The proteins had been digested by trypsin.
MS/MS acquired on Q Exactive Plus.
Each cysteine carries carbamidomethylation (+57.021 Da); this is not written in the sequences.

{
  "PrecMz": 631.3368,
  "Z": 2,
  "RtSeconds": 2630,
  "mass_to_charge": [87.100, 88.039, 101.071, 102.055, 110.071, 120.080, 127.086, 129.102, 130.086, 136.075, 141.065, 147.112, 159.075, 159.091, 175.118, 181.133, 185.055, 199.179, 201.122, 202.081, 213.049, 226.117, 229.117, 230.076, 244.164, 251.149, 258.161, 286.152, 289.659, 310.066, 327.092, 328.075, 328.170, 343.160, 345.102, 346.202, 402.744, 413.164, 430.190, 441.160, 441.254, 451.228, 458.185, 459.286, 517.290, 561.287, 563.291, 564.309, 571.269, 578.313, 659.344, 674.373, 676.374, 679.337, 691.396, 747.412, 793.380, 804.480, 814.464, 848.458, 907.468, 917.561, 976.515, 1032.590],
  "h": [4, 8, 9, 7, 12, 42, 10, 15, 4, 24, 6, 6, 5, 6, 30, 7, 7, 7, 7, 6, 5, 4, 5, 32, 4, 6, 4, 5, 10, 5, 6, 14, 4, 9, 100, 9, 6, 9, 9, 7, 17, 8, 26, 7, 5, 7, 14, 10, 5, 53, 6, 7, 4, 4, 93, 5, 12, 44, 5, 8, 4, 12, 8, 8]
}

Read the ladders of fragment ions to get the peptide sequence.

Precursor m/z 631.3368 at 2+ works out to 1260.659 Da neutral mass.

Start at 19.018 (water plus a proton) and follow the y series from the C-terminus:
y1 175.118: +156.100 = R
y2 328.170: +153.052 = H(+15.99)
y3 441.254: +113.084 = L/I
y4 578.313: +137.059 = H
y5 691.396: +113.083 = L/I
y6 804.480: +113.084 = L/I
y7 917.561: +113.081 = L/I
y8 1032.590: +115.029 = D
Mass difference, last y ion to MH+: 229.08 = a gap consistent with D + N

b fragments, read from the N-terminus, starting with one proton (1.007):
b2 230.076: +229.069 = a gap consistent with D + N
b3 345.102: +115.026 = D
b4 458.185: +113.083 = L/I
b5 571.269: +113.084 = L/I

What the steps support is <gap 229.069>DLLLHLH(ox)R; they leave the rest open. I and L are not distinguished.

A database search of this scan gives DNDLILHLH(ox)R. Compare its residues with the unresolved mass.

Gap 229.069 -> DN (229.070)
Whole peptide: calculated 1260.657 Da, measured 1260.659.

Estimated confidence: good, 90%
Marked peaks: 88.039 a1, 110.071 imm. H, 175.118 y1, 201.122 int. DL-CO, 202.081 a2, 213.049 b2-NH3, 229.117 int. DL, 230.076 b2, 251.149 int. LH, 327.092 b3-H2O, 328.075 b3-NH3, 328.170 y2, 343.160 int. NDL, 345.102 b3, 346.202 y5 2+, 402.744 y6 2+, 430.190 a4, 441.160 b4-NH3, 441.254 y3, 458.185 b4, 459.286 y7 2+, 561.287 y4-NH3, 571.269 b5, 578.313 y4, 674.373 y5-NH3, 691.396 y5, 804.480 y6, 917.561 y7, 1032.590 y8